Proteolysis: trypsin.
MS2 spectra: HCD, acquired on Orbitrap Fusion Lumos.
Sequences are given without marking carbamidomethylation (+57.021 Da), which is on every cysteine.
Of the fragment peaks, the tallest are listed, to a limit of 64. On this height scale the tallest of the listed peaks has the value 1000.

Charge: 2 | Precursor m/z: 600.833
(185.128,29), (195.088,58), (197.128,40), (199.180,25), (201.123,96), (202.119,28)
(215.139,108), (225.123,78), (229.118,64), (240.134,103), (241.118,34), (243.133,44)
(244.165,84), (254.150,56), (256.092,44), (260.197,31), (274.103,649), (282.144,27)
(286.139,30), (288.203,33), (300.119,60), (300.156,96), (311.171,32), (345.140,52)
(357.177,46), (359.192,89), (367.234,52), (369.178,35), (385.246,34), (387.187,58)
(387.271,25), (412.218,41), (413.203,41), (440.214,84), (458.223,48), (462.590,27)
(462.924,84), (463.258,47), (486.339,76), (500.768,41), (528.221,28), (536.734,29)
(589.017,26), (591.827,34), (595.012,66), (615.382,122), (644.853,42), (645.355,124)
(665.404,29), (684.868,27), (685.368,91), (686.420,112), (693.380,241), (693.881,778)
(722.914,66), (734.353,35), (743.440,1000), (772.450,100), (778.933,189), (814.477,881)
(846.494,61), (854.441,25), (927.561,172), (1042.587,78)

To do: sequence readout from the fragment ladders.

The precursor m/z of 600.833 at charge 2+ translates to a neutral mass of 1199.651 Da.

y series, reading in from the C-terminus, initial value water plus a proton (19.018):
y2 288.203: +269.185 = a gap consistent with L/I + R
y3 387.271: +99.068 = V
y4 486.339: +99.068 = V
y5 615.382: +129.043 = E
y6 686.420: +71.038 = A
y7 743.440: +57.020 = G
y8 814.477: +71.037 = A
y9 927.561: +113.084 = L/I
y10 1042.587: +115.026 = D
Difference between MH+ and the last y ion: 158.07 = a gap consistent with A + S, or G + T

b series, read from the N-terminus, starting from a proton (1.007):
b(n) 274.103: +273.096 = a gap consistent with C(+57.02) + L/I, or S + W
b(n) 387.187: +113.084 = L/I
b(n) 458.223: +71.036 = A

Result: {158.07}DLAGAEVV{269.185}, incomplete where a mass is shown. Read L as L or I.

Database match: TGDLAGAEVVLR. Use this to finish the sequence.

Gap 158.07 -> TG (158.069)
Gap 269.185 -> LR (269.185)
Its calculated mass is 1199.651 Da, and the precursor gives 1199.651.

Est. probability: 0.99
Fragment matches:
y7: 743.440
y8: 814.477
b3: 274.103
y9: 927.561
y5: 615.382
y6: 686.420
internal DL-CO: 201.123
internal DLA: 300.156
a4: 359.192
b5-H2O: 440.214
y10: 1042.587
y4: 486.339
internal DL: 229.118
b4: 387.187
b5: 458.223
internal GDLA: 357.177
b3-H2O: 256.092
b4-H2O: 369.178
p-H2O 2+: 591.827
y2: 288.203
internal GDL: 286.139
internal LA: 185.128
y3: 387.271